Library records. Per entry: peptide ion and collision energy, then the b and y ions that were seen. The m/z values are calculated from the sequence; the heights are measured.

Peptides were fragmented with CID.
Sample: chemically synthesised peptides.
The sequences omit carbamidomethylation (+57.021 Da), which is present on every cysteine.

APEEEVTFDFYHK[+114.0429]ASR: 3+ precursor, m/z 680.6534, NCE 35
#1 262.15 (34) (y2)
#2 298.14 (69) (b3)
#3 333.19 (69) (y3)
#4 356.70 (207) (y5^2)
#5 427.18 (69) (b4)
#6 438.23 (69) (y6^2)
#7 511.76 (344) (y7^2)
#8 556.22 (138) (b5)
#9 569.28 (138) (y8^2)
#10 575.33 (241) (y4)
#11 642.81 (413) (y9^2)
#12 655.29 (138) (b6)
#13 693.33 (517) (y10^2)
#14 712.38 (241) (y5)
#15 733.32 (69) (b12^2)
#16 742.87 (723) (y11^2)
#17 807.39 (379) (y12^2)
#18 854.39 (69) (b13^2)
#19 871.91 (999) (y13^2)
#20 875.45 (69) (y6)
#21 889.90 (34) (b14^2)
#22 933.42 (34) (b15^2)
#23 936.43 (551) (y14^2)
#24 984.96 (34) (y15^2)
#25 1018.44 (103) (b9)
#26 1022.52 (69) (y7)
#27 1137.54 (34) (y8)

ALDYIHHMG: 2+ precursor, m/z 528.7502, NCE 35
#1 185.13 (170) (b2)
#2 207.08 (70) (y2)
#3 297.64 (10) (y5^2)
#4 300.16 (290) (b3)
#5 344.14 (290) (y3)
#6 379.18 (130) (y6^2)
#7 425.71 (150) (b7^2)
#8 436.69 (999) (y7^2)
#9 463.22 (270) (b4)
#10 481.20 (539) (y4)
#11 491.23 (250) (b8^2)
#12 493.23 (390) (y8^2)
#13 576.30 (100) (b5)
#14 594.28 (390) (y5)
#15 713.36 (170) (b6)
#16 757.35 (420) (y6)
#17 850.42 (290) (b7)
#18 872.37 (839) (y7)

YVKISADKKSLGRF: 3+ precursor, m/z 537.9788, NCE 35
#1 166.09 (10) (y1)
#2 190.11 (10) (y3^2)
#3 263.14 (60) (b2)
#4 322.19 (10) (y2)
#5 354.21 (140) (y6^2)
#6 379.21 (50) (y3)
#7 391.23 (40) (b3)
#8 418.26 (779) (y7^2)
#9 453.26 (20) (b8^2)
#10 475.77 (30) (y8^2)
#11 492.29 (90) (y4)
#12 504.32 (80) (b4)
#13 511.29 (50) (y9^2)
#14 517.31 (230) (b9^2)
#15 554.81 (150) (y10^2)
#16 560.82 (30) (b10^2)
#17 579.32 (320) (y5)
#18 591.35 (10) (b5)
#19 611.35 (440) (y11^2)
#20 617.36 (40) (b11^2)
#21 662.39 (20) (b6)
#22 675.40 (999) (y12^2)
#23 707.42 (170) (y6)
#24 723.92 (40) (b13^2)
#25 724.93 (70) (y13^2)
#26 777.41 (380) (b7)
#27 835.51 (20) (y7)
#28 905.51 (60) (b8)

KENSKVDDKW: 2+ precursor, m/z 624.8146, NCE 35
#1 205.10 (20) (y1)
#2 258.14 (10) (b2)
#3 333.19 (110) (y2)
#4 395.71 (10) (y6^2)
#5 448.22 (190) (y3)
#6 459.22 (80) (b4)
#7 496.25 (60) (y8^2)
#8 522.77 (999) (b9^2)
#9 560.77 (60) (y9^2)
#10 563.25 (90) (y4)
#11 587.31 (70) (b5)
#12 662.31 (40) (y5)
#13 686.38 (40) (b6)
#14 790.41 (20) (y6)
#15 801.41 (280) (b7)
#16 877.44 (40) (y7)
#17 916.44 (310) (b8)
#18 991.48 (80) (y8)
#19 1044.53 (40) (b9)
#20 1120.53 (60) (y9)